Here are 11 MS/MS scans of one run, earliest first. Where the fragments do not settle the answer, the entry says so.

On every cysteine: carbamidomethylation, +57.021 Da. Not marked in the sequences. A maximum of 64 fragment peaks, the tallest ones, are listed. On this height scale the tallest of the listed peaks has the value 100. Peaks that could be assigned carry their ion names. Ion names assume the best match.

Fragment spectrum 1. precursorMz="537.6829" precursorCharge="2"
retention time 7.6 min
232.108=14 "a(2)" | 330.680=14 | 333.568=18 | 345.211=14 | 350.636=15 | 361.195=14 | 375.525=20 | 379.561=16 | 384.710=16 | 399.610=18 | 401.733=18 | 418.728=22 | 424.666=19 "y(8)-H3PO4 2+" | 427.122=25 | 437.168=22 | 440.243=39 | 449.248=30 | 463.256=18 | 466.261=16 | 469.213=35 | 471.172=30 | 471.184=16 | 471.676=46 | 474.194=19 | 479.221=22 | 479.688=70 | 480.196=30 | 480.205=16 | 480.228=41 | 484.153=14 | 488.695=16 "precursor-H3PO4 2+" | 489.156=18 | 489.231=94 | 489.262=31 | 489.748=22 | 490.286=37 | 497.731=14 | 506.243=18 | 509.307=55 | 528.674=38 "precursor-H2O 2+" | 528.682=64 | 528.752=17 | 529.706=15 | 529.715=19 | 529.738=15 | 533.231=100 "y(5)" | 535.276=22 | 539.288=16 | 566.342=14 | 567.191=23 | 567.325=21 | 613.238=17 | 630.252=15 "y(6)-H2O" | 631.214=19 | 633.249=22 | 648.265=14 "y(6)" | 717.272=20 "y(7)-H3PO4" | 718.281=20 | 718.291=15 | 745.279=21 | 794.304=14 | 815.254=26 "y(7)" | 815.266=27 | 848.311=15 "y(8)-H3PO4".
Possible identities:
* QMS(ph)DGDGER | 99%
Mods: phosphorylation on S3
Calculated mass: 1073.3485 Da
Matched intensity: 17%
Residues whose order the peaks leave open: Q1-M2, G5-R9

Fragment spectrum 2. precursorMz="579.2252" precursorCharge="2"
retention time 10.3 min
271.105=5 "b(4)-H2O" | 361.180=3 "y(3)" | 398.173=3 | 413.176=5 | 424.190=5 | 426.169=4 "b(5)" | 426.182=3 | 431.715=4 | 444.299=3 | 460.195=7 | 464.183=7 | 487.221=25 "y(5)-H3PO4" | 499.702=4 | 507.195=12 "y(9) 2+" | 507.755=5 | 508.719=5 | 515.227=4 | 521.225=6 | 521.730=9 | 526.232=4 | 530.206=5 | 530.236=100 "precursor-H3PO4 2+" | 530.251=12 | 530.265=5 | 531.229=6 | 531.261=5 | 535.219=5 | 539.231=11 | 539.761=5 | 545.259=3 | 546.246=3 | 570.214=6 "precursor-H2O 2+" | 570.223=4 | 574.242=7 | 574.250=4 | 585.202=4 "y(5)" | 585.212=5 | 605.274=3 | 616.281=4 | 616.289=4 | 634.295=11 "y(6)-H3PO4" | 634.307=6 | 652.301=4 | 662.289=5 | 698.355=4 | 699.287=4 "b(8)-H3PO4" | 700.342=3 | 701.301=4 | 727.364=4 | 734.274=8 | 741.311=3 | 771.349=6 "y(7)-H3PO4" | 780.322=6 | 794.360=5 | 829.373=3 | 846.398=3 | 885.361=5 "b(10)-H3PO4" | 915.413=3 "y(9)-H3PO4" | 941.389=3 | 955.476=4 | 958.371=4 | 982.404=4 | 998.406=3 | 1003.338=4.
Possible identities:
* SGSGHFGS(ph)GER | 99%
Mods: phosphorylation on S8
Calculated mass: 1156.4299 Da
Matched intensity: 43%
Residues whose order the peaks leave open: S1-G2, S3-H5, G7-S8, G9-R11

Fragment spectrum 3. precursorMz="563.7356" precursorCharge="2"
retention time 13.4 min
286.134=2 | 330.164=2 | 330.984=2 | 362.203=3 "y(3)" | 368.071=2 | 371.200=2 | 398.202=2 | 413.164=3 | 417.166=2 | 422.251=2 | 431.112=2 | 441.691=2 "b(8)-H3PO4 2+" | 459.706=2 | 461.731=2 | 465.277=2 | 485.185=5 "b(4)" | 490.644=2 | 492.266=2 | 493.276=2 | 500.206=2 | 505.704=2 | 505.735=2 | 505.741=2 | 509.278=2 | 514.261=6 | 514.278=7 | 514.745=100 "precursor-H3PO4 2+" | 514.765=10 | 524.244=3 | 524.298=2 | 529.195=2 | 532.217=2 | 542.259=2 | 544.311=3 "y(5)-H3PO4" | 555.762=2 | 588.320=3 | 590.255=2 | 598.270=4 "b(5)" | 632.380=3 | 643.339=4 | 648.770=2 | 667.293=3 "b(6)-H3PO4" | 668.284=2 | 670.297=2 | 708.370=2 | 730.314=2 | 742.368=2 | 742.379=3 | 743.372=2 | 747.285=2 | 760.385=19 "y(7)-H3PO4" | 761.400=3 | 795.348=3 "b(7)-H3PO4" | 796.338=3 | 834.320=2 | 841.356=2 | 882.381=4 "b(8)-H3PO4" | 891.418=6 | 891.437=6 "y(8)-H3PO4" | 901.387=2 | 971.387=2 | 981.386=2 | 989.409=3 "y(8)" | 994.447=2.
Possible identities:
* HMESLS(ph)QSK | 75%
* HMESLSQS(ph)K | 25%
The site of the modification is ambiguous.

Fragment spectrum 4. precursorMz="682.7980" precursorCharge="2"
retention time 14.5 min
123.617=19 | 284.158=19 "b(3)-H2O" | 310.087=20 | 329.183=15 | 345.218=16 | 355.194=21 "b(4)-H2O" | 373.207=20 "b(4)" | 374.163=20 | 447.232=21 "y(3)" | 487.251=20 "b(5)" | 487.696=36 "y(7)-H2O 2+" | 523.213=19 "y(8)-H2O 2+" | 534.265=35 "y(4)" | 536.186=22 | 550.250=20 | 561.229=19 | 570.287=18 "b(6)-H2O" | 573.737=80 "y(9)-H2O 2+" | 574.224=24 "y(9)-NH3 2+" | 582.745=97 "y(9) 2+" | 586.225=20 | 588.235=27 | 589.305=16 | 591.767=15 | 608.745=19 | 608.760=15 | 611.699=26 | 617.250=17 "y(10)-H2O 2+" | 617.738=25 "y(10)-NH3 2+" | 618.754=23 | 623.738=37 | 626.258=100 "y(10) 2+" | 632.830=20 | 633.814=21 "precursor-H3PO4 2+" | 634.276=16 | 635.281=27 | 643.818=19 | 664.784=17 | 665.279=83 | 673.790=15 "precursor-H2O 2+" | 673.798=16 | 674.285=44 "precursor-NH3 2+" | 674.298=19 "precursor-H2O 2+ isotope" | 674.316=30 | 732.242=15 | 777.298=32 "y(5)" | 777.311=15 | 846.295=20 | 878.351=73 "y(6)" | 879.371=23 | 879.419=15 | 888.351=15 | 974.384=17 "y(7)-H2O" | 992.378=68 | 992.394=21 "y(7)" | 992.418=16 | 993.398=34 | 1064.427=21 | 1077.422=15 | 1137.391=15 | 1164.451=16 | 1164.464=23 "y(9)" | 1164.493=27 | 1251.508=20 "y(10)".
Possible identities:
* LSTANTY(ph)SYHK | 98%
Mods: phosphorylation on Y7
Calculated mass: 1363.5809 Da
Matched intensity: 48%
Residues whose order the peaks leave open: T3-A4, Y9-K11

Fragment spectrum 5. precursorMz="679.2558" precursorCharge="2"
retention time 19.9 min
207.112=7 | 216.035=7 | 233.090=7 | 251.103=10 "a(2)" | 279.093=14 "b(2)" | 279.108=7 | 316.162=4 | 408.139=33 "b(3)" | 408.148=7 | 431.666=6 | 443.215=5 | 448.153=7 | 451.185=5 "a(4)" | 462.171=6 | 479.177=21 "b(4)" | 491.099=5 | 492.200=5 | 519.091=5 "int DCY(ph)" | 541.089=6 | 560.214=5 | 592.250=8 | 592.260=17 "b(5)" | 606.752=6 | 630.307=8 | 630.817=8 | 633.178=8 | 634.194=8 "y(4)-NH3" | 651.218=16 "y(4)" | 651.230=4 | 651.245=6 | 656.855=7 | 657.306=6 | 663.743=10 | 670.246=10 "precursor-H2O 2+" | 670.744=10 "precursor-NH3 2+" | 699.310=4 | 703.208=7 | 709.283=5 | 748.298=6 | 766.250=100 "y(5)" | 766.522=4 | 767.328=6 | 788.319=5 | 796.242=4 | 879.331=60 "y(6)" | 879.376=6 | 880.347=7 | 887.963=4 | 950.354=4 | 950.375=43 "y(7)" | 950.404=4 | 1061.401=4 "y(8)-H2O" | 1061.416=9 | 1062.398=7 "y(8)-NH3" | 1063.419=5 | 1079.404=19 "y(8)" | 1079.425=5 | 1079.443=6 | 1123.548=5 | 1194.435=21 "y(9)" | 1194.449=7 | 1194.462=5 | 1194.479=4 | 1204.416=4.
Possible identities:
* YDEAIDCY(ph)TK | 99%
Mods: phosphorylation on Y8
Calculated mass: 1356.4945 Da
Matched intensity: 59%
Residues whose order the peaks leave open: C7-K10

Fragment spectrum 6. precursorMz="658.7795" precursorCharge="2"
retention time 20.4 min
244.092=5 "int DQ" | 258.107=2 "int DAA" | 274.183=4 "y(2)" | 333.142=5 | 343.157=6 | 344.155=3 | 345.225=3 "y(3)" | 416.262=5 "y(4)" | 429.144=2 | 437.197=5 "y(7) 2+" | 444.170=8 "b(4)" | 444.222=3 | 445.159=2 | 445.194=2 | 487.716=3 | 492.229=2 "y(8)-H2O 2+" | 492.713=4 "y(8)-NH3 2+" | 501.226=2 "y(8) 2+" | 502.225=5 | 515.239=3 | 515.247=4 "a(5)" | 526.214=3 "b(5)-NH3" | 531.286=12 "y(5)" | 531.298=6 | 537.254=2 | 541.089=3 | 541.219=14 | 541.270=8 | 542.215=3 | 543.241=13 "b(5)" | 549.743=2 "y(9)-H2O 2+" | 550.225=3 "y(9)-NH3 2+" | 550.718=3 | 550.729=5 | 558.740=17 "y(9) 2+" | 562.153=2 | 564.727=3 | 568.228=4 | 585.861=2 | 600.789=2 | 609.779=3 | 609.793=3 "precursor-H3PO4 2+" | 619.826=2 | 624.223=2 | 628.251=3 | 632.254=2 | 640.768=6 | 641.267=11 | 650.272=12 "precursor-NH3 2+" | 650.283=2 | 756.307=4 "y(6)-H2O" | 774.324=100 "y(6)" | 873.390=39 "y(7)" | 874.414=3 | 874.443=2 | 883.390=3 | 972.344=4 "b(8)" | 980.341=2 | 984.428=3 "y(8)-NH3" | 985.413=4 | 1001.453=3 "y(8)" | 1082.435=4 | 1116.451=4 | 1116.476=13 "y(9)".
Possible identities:
* AEDQVY(ph)DAAVR | 99%
Mods: phosphorylation on Y6
Calculated mass: 1315.5446 Da
Matched intensity: 66%
Residues whose order the peaks leave open: A1-E2, V10-R11

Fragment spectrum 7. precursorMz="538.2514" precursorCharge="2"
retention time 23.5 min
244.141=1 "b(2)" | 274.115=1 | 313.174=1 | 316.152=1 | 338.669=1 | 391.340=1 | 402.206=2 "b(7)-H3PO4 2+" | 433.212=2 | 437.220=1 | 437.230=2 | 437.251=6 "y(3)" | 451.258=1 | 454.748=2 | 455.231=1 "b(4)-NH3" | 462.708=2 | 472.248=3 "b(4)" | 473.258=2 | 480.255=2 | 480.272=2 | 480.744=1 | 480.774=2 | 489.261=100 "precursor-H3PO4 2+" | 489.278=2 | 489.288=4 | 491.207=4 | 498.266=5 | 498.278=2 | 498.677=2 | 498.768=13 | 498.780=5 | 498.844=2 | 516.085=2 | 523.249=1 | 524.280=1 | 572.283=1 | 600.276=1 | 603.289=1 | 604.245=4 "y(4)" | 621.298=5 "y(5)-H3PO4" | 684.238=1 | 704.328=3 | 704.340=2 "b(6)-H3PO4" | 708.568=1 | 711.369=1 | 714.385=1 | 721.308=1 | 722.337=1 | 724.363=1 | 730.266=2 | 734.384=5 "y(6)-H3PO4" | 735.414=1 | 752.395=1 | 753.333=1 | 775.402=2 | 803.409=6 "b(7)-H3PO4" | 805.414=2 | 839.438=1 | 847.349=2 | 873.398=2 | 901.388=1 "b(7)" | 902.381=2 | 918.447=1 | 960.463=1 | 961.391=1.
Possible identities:
* SRLDS(ph)YVR | 98%
Mods: phosphorylation on S5
Calculated mass: 1074.4859 Da
Matched intensity: 57%
Residues whose order the peaks leave open: S1-R2, L3-D4, Y6-V7

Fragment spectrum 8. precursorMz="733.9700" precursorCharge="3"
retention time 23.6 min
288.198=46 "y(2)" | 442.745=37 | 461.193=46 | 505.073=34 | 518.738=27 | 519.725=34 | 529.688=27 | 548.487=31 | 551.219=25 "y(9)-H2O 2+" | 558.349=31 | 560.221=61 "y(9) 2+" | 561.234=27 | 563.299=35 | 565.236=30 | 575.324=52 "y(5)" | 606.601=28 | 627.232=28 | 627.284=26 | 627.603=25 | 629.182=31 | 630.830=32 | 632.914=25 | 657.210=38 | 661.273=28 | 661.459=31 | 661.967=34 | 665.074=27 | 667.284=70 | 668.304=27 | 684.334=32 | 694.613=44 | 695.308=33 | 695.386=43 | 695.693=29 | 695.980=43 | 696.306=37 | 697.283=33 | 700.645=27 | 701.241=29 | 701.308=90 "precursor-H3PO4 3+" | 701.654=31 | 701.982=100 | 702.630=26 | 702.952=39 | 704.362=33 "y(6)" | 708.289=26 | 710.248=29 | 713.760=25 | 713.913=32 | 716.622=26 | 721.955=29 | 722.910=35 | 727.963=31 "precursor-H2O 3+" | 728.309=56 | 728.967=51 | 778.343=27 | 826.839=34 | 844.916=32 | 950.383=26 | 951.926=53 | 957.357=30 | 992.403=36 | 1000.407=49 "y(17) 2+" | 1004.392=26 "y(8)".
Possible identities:
* AETNS(ph)RVSGVDGY(ph)ETEGIR | 40%
* AETNSRVS(ph)GVDGY(ph)ETEGIR | 25%
* AET(ph)NSRVSGVDGY(ph)ETEGIR | 15%
The site of the modification is ambiguous.

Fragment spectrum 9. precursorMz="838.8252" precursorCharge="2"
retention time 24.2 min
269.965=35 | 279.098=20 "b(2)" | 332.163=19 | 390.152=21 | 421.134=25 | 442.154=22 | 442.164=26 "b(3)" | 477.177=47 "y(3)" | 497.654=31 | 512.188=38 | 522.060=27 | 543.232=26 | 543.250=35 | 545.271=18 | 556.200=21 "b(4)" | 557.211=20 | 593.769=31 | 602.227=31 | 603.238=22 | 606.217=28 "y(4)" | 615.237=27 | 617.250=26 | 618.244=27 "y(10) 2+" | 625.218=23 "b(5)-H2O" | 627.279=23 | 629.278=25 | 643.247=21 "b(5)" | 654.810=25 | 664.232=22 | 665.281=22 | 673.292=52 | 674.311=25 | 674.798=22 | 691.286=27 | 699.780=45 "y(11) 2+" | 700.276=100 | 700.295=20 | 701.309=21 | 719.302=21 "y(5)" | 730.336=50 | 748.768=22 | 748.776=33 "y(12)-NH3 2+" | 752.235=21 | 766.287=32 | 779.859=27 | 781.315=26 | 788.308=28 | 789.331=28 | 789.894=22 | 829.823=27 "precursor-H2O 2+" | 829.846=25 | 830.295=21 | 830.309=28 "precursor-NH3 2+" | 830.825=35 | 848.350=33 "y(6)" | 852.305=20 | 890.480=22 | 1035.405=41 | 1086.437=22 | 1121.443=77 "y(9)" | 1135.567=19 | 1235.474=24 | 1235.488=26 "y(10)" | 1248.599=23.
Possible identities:
* YDYNSGEELESY(ph)K | 99%
Mods: phosphorylation on Y12
Calculated mass: 1675.6291 Da
Matched intensity: 27%
Residues whose order the peaks leave open: Y1-D2, G6-E7, S11-K13

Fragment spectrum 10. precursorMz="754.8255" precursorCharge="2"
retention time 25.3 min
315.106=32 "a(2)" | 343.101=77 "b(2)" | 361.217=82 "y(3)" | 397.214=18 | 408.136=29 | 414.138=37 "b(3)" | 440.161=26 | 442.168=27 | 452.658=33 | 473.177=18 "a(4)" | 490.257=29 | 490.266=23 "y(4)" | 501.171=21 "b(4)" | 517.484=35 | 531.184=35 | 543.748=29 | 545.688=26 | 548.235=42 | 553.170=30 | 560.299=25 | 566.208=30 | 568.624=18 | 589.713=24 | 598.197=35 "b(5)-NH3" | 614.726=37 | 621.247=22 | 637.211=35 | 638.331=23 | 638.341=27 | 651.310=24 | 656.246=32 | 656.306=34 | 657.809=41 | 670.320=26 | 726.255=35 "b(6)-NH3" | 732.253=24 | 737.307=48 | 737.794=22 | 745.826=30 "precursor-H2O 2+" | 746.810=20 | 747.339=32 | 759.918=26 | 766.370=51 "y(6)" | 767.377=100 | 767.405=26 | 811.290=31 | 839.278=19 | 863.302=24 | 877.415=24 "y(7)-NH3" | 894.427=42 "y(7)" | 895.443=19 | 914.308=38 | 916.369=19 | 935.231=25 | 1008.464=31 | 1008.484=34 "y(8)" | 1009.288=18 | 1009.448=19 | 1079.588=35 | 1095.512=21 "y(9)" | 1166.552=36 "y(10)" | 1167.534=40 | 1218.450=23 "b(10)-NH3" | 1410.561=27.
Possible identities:
* VY(ph)ASNQEFESVR | 99%
Mods: phosphorylation on Y2
Calculated mass: 1507.6344 Da
Matched intensity: 31%
Residues whose order the peaks leave open: V1-Y2, E7-F8, S10-R12

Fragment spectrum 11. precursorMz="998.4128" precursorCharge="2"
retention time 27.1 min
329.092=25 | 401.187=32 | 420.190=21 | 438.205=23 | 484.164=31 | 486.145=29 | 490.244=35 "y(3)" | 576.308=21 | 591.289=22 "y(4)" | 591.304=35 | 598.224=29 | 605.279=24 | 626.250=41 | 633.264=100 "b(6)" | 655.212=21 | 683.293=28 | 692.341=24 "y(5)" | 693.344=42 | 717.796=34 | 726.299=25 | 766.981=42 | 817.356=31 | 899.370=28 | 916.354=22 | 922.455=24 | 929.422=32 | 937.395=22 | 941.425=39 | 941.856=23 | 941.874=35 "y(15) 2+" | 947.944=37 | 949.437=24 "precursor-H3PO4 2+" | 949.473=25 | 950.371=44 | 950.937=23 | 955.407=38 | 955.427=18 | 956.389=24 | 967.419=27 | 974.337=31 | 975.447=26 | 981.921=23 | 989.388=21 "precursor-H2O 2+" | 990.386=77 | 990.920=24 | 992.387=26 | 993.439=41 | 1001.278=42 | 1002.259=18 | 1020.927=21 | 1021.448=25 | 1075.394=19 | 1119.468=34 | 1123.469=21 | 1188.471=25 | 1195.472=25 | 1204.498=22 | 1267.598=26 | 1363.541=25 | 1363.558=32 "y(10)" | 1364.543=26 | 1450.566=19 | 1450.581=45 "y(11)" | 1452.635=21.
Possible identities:
* LSCGQSPY(ph)TETTTWER | 55%
* LSCGQSPYTET(ph)TTWER | 25%
* LSCGQSPYT(ph)ETTTWER | 10%
The site of the modification is ambiguous.

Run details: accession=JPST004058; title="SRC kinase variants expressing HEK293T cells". Organism(s): Homo sapiens. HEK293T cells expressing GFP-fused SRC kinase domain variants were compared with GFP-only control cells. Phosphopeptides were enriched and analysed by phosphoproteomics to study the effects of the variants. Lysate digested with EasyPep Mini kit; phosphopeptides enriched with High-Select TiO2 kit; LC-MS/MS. Sample details: strain: HEK293T; material: cell lysate; extract: TiO2 phosphopeptide enrichment. Digested with trypsin.